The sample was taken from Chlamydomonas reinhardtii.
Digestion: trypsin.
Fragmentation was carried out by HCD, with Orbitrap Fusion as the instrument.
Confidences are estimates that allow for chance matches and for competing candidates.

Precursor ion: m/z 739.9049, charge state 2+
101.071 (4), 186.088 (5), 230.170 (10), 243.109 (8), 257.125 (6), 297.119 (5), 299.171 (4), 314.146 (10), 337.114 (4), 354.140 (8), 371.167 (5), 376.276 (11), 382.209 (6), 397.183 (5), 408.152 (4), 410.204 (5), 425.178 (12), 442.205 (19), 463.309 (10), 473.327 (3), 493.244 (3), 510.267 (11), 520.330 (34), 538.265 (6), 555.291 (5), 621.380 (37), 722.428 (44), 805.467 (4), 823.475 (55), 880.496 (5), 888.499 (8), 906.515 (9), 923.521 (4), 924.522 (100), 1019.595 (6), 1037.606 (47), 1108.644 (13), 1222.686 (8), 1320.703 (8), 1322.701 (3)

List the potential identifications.
1. GAQNALTTTTGSK[TMT6plex] 99%

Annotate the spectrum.
101.071 → a2
186.088 → internal NA
230.170 → intact tag
243.109 → internal QN
257.125 → b3
299.171 → internal NAL
314.146 → internal AQN
354.140 → b4-NH3
371.167 → b4
376.276 → y1
425.178 → b5-NH3
442.205 → b5
463.309 → y2
520.330 → y3
538.265 → b6-NH3
555.291 → b6
621.380 → y4
722.428 → y5
805.467 → y6-H2O
823.475 → y6
906.515 → y7-H2O
924.522 → y7
1019.595 → y8-H2O
1037.606 → y8
1108.644 → y9
1222.686 → y10